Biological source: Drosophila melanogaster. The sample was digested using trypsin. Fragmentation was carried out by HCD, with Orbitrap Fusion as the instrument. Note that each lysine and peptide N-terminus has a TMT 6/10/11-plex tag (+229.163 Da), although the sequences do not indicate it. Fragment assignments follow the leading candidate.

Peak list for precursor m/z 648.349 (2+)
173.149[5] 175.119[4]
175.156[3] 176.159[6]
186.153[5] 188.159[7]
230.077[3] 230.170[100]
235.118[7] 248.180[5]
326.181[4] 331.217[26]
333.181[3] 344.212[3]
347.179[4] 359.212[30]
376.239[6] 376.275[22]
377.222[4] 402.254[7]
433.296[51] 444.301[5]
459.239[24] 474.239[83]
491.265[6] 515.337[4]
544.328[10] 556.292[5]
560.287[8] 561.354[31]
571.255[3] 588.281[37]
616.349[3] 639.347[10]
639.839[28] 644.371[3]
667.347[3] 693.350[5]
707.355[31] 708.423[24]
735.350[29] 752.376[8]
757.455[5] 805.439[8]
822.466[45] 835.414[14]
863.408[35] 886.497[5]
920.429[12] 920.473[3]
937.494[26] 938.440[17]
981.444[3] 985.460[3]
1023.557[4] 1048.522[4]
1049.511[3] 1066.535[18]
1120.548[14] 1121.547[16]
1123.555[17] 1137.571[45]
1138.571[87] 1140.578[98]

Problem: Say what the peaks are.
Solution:
230.077 → internal-DN
230.170 → whole tag
331.217 → a1
359.212 → b1
376.275 → y1
433.296 → y2
474.239 → b2
544.328 → y3-NH3
560.287 → a3
561.354 → y3
571.255 → b3-NH3
588.281 → b3
639.347 → precursor-H2O++
639.839 → precursor-NH3++
707.355 → a4
708.423 → y4
735.350 → b4
805.439 → y5-NH3
822.466 → y5
835.414 → a5
863.408 → b5
920.429 → b6
920.473 → y6-NH3
937.494 → y6

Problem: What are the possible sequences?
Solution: EDNFQGK [0.90]

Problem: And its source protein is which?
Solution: LD13611p (anon-EST:Posey113, Q9W4R9), residues 392 to 398.